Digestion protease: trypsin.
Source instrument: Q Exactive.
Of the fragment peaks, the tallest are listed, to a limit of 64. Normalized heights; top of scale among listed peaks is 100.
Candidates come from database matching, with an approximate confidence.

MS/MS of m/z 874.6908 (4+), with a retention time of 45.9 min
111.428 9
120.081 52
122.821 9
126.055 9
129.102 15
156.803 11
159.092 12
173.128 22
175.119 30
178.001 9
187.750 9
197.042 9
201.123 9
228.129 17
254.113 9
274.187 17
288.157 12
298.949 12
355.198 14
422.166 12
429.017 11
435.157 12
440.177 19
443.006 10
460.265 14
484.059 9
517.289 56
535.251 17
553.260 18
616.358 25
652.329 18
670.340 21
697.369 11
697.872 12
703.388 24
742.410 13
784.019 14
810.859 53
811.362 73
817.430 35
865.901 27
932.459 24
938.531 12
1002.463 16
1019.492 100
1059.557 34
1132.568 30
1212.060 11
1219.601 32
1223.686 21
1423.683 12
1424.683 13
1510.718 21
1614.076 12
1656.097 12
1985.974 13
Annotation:
175.119 y1
274.187 y2
460.265 y3
517.289 y4
616.358 y5
703.388 y6
817.430 y7
932.459 y8
1019.492 y9
1132.568 y10
1219.601 y11
1423.683 y13
1510.718 y14
670.340 b7
1002.463 y9-NH3
440.177 b5-H2O
553.260 b6-H2O
652.329 b7-H2O
697.369 b14-H2O^2
697.872 b14-NH3^2
173.128 int(SL-CO)
201.123 int(SL)
288.157 int(TVS)
355.198 int(GPSL)
120.081 immonium F
159.092 immonium W
1424.683 y13 isotope
First choice: ESGPSLVKPSQTLSLTC(cam)TVSGFSLSDNSVGWVR - 90%
Modifications: carbamidomethylation on C17 | Molecular formula: C151H243N41O52S | Calculated monoisotopic mass: 3494.7351 Da | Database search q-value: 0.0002 | Measured neutral mass: 3494.734 Da